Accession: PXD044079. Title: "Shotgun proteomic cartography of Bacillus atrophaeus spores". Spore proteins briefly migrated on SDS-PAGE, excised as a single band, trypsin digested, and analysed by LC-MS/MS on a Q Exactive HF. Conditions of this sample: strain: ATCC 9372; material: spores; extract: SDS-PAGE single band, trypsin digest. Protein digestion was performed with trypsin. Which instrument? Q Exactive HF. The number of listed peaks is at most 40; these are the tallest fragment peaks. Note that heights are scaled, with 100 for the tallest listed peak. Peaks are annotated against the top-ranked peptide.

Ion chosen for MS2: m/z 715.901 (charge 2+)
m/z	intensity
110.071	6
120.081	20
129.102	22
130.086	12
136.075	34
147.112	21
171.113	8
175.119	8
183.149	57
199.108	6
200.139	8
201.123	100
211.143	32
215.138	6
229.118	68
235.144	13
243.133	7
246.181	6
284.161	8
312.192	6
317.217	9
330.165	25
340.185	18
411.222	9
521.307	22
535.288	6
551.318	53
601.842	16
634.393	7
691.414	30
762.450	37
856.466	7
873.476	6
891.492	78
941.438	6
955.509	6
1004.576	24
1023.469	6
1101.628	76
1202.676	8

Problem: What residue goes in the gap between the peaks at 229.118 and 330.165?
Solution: Peak-to-peak difference 101.047; matches threonine (T), residue mass 101.048.

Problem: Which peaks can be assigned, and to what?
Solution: 147.112 is y1 +K, 246.181 is y2 +V, 317.217 is y3 +A, 521.307 is y5 +GF, 634.393 is y6 +I, 691.414 is y7 +G, 762.450 is y8 +A, 891.492 is y9 +E, 1004.576 is y10 +I, 1101.628 is y11 +P, 551.318 is y11++, 1202.676 is y12 +T, 601.842 is y12++, 229.118 is b2 +DI, 330.165 is b3 +T, 129.102 is y1-H2O, 130.086 is y1-NH3, 873.476 is y9-H2O, 201.123 is a2, 171.113 is GI internal, 183.149 is PI-CO internal, 199.108 is TP internal, 211.143 is PI internal, 215.138 is IT internal, 243.133 is IE internal, 312.192 is ITP internal, 340.185 is PIE internal, 411.222 is PIEA internal, 120.081 is imm. F

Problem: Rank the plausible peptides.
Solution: DITPIEAGIGFAVK (confidence 0.99)

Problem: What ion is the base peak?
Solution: m/z 201.123 is a2: the first 2 residues (DI), charge 1+, minus CO.

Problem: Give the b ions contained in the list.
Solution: b2 and b3.

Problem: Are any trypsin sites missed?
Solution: There are none.